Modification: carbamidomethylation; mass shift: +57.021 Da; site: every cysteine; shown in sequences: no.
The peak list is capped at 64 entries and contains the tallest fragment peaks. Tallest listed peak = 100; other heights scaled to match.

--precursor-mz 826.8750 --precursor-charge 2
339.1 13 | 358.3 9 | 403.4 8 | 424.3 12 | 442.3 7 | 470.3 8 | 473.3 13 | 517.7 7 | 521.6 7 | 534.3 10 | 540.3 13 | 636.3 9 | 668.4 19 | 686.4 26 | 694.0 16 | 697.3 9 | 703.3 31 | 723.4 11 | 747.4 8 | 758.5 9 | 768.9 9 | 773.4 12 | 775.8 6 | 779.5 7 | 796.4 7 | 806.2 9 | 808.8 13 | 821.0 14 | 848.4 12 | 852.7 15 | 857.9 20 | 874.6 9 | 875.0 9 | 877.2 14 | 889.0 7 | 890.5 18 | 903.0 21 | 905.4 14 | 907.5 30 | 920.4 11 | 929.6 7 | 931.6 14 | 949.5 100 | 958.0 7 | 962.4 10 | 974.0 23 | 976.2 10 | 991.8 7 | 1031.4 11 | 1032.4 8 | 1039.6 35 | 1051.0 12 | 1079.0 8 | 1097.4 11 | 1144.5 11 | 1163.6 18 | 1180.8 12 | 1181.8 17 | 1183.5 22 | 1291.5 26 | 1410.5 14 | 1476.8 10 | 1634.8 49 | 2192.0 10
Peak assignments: [(473.3, "y4"), (636.3, "y5 +Y"), (723.4, "y6 +S"), (949.5, "y8 +PE"), (1183.5, "y10 +SF"), (1410.5, "y12 +NI"), (470.3, "b4"), (1180.8, "b10"), (358.3, "y3-H2O"), (931.6, "y8-H2O"), (339.1, "b3-H2O"), (540.3, "b5-NH3"), (686.4, "b6-H2O"), (1163.6, "b10-NH3"), (442.3, "a4"), (773.4, "a7")]
Top candidate: EINISFPESYPNDK
Estimated probability: 99%
Modified residues: none
Calculated monoisotopic mass: 1651.7730 Da
Explained intensity: 32%
Cleavages seen: 6 of 13
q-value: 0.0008
Protein match: Trigger factor (tig, A0A975BN53)
Protein positions: 215-228
Species: Desulfonema magnum

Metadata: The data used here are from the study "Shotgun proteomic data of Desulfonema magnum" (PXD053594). This sample is of Desulfonema magnum str. Montpellier origin. The sample: material: cells; medium: butyrate; extract: whole-cell lysate, in-solution tryptic digest (shotgun). The proteins had been digested by trypsin. Mass spectrometer used: Bruker Daltonics amaZon series. Low-resolution MS/MS; allow 0.5 m/z on fragment masses.